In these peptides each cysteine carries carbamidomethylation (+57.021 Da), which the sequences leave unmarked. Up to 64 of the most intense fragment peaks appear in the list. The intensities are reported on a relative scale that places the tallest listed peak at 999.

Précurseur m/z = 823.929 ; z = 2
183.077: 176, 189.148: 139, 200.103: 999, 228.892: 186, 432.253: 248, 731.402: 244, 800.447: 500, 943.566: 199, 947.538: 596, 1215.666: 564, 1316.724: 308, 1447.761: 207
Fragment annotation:
- y(4), 432.253
- y(7) +ALD, 731.402
- y(9) +VI, 943.566
- y(13), 1215.666
- y(14) +T, 1316.724
- y(15) +M, 1447.761
- b(2) +AQ, 200.103
- b(2)-NH3, 183.077
Match: AQMTGGGTVIALDLGSR
How sure: 90%
Formula: C68H119N21O24S; Theoretical neutral mass: 1645.8458 Da; Backbone bonds with an ion: 6 of 16; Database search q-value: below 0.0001; Organism: Caulobacter vibrioides; Measured neutral mass: 1645.843 Da

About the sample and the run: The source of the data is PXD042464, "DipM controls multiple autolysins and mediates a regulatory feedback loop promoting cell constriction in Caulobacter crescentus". The analysed material came from Caulobacter vibrioides. Conditions of this sample: strain: NA1000 derivative; material: cells; extract: anti-FLAG co-immunoprecipitation after formaldehyde crosslinking. The protein sample was treated with trypsin for digestion. MS instrument: Q Exactive Plus | fragmentation: HCD.